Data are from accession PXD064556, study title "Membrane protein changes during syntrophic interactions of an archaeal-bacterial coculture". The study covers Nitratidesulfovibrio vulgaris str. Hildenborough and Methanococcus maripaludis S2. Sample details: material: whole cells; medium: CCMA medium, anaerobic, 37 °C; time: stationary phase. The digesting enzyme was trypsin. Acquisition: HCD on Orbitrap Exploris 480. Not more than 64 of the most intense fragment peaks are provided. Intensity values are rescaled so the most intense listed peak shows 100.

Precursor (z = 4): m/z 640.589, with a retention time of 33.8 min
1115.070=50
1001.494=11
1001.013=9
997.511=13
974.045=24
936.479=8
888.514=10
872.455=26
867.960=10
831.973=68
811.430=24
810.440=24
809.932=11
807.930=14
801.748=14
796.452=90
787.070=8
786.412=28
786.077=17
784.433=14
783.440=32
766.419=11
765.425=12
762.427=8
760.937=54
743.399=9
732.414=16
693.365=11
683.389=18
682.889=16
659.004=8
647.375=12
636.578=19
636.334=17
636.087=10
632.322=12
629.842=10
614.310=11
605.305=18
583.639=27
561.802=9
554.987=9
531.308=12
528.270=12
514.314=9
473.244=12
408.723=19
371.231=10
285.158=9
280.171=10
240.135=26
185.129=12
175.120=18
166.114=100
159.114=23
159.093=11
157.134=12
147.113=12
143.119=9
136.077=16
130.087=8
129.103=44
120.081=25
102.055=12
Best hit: SVERLPELIREYEEQELDRR, 90%
PTMs: none | Formula: C109H179N33O38 | Calculated monoisotopic mass: 2558.3089 Da | Intensity explained: 36%
Annotation:
175.120	y1
166.114	y2^2+
280.171	y4^2+
408.723	y6^2+
473.244	y7^2+
583.639	y13^3+
659.004	y15^3+
561.802	y17^4+
811.430	b7
807.930	b13^2+
872.455	b14^2+
936.479	b15^2+
1001.013	b16^2+
1115.070	b18^2+
159.114	a2
783.440	a7
636.087	parent-H2O^4+
636.334	parent-NH3^4+
102.055	immonium E
136.077	immonium Y